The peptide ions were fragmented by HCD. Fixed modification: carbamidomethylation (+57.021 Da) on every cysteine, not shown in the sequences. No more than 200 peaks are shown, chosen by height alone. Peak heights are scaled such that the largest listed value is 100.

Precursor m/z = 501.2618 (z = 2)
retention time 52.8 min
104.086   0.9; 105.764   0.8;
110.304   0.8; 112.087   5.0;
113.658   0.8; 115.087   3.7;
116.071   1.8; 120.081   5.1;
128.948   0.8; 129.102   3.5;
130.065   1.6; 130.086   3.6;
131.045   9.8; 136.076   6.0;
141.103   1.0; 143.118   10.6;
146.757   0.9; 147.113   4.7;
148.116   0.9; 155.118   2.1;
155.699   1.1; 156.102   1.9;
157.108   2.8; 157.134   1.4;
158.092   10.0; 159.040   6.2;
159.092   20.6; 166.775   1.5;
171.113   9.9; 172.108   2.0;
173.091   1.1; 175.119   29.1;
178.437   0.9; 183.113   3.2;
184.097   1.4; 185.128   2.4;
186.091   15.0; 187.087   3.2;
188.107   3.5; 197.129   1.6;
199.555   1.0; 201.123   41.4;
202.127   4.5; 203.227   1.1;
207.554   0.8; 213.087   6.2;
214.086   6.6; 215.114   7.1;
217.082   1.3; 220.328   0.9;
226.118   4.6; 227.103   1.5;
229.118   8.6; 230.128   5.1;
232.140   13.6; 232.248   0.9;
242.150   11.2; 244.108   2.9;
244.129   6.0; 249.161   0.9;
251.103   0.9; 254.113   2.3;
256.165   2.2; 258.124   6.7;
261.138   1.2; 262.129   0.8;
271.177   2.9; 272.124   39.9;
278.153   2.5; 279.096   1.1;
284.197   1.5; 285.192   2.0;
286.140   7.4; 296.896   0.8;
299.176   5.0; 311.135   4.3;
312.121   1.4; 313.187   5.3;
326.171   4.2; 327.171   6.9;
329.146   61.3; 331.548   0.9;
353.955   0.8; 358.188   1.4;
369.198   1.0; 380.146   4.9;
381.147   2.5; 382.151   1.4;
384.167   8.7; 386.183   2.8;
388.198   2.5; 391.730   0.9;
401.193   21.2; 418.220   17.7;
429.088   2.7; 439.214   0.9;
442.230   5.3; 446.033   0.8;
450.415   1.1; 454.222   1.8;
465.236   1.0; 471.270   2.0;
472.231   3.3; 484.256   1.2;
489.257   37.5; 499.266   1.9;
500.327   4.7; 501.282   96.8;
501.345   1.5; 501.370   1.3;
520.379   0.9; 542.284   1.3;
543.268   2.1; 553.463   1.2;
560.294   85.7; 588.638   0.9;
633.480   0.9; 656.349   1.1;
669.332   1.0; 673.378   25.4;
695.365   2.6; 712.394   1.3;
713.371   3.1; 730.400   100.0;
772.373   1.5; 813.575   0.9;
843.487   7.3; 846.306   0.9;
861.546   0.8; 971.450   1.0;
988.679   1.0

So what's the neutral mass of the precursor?
The neutral mass is 1000.509 Da, from (m/z − 1.00728) × 2.

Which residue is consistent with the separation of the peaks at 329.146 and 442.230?
The gap is 113.084, which matches leucine or isoleucine (L/I), residue mass 113.084.

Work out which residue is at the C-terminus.
That is arginine (R).

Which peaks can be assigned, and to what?
175.119: y1 +R
232.140: y2 +G
418.220: y3 +W
489.257: y4 +A
560.294: y5 +A
673.378: y6 +L
730.400: y7 +G
843.487: y8 +I
159.040: b1 +(+43.01)-D
272.124: b2 +I
329.146: b3 +G
442.230: b4 +L
157.108: y1-H2O
158.092: y1-NH3
215.114: y2-NH3
401.193: y3-NH3
472.231: y4-NH3
543.268: y5-NH3
656.349: y6-NH3
713.371: y7-NH3
254.113: b2-H2O
311.135: b3-H2O
131.045: a1
244.129: a2
143.118: int IG-CO
157.134: int LA-CO
171.113: int IG
185.128: int LA
230.128: int AW-CO
242.150: int GLA
244.108: int WG
256.165: int LAA
258.124: int AW
284.197: int IGL
313.187: int GLAA
386.183: int AAWG
112.087: immonium R-NH3
159.092: immonium W

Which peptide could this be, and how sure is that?
- (+43.01)-DIGLAAWGR (99%)

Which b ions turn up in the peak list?
b1, b2, b3 and b4.

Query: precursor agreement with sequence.
The error is 0.0 ppm relative to the theoretical m/z of 501.2618.

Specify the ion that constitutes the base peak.
Peak at m/z 730.400, assigned y7: the last 7 residues (GLAAWGR), charge 1+.